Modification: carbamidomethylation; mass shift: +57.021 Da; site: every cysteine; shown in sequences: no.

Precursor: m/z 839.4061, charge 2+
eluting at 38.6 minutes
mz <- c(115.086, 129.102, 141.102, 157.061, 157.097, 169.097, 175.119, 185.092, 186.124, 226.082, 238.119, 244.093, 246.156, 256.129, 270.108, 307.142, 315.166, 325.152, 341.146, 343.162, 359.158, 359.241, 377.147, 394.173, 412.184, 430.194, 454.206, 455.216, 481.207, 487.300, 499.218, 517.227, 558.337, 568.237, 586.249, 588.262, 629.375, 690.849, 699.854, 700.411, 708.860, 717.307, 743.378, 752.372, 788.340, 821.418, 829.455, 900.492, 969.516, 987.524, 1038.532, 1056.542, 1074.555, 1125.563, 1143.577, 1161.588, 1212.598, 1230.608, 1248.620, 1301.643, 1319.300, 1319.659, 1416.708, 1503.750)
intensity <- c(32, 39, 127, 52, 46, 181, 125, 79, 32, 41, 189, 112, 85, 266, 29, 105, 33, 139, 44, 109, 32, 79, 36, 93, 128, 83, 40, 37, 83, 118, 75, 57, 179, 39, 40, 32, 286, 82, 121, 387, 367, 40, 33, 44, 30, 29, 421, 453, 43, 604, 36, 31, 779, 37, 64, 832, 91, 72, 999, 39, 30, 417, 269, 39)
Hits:
  SSSPASSSSAEAAAQLAR, very high, 99%
Mass error: +0.7 ppm | Matched intensity: 87% | Backbone bonds with an ion: 16 of 17 | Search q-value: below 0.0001 | Species: Toxoplasma gondii | Precursor neutral mass: 1676.798 Da | Order not fixed by the main ion series: none
Annotated peaks: 141.102 -> int(PA-CO); 157.061 -> b2-H2O; 157.097 -> int(SP-CO); 169.097 -> int(PA); 175.119 -> y1; 185.092 -> int(SP); 238.119 -> int(SPA-H2O); 244.093 -> b3-H2O; 246.156 -> y2; 256.129 -> int(SPA); 341.146 -> b4-H2O; 343.162 -> int(SSPA); 359.158 -> b4; 359.241 -> y3; 412.184 -> b5-H2O; 430.194 -> b5; 487.300 -> y4; 499.218 -> b6-H2O; 517.227 -> b6; 558.337 -> y5; 586.249 -> b7-H2O; 629.375 -> y6; 699.854 -> y15-H2O(2+); 700.411 -> y7; 708.860 -> y15(2+); 752.372 -> y16(2+); 829.455 -> y8; 900.492 -> y9; 969.516 -> y10-H2O; 987.524 -> y10; 1056.542 -> y11-H2O; 1074.555 -> y11; 1143.577 -> y12-H2O; 1161.588 -> y12; 1230.608 -> y13-H2O; 1248.620 -> y13; 1301.643 -> y14-H2O; 1319.659 -> y14; 1416.708 -> y15; 1503.750 -> y16

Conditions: The sample analysed here came from Toxoplasma gondii ME49. The sample: strain: ME49; extract: in-gel tryptic digest. Digested with trypsin. Instrument of acquisition: Orbitrap Eclipse.